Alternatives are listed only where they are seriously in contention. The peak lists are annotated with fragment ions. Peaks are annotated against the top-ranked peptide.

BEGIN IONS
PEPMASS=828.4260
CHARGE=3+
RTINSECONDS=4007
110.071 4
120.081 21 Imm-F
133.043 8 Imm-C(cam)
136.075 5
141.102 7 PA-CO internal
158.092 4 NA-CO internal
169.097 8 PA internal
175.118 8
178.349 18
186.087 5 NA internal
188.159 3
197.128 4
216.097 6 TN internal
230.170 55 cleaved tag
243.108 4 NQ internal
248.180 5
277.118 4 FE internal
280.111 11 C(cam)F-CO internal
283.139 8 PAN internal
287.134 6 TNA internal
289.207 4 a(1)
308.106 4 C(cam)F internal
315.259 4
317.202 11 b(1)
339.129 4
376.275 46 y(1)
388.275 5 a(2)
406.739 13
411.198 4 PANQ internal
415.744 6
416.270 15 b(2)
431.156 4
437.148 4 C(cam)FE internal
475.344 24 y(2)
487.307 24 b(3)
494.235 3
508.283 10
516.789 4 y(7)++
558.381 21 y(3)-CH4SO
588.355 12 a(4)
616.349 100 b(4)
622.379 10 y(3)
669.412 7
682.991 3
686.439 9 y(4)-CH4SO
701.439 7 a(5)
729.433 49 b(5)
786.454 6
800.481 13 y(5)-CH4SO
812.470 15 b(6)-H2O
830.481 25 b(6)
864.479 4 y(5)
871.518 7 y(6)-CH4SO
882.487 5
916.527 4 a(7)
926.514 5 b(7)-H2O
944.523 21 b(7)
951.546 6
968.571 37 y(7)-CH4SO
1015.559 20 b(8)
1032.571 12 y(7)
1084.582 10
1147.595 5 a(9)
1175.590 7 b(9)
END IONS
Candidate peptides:
#1 (tmt)-SVAEITNAC(cam)FEPANQM(ox)VK(tmt)	almost certain
Formula: C101[13C]8H177N25[15N]2O34S2 | Calculated mass: 2482.2602 Da | Precursor error: -1.6 ppm | Cleavages seen: 14 of 17 | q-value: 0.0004 | Peptide ends: one end was not made by the enzyme | Order not fixed by the main ion series: F10-E11, P12-A13, N14-Q15

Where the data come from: Species in the dataset: Homo sapiens and Mus musculus. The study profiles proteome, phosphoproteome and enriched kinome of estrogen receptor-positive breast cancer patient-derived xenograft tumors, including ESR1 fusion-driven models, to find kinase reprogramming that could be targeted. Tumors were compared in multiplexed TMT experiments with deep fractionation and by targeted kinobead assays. The sample: material: patient-derived xenograft tumor; clinical group: ER-positive breast cancer; fraction: 05. Digestion enzyme: trypsin. How were the spectra acquired? On LTQ Orbitrap, using HCD.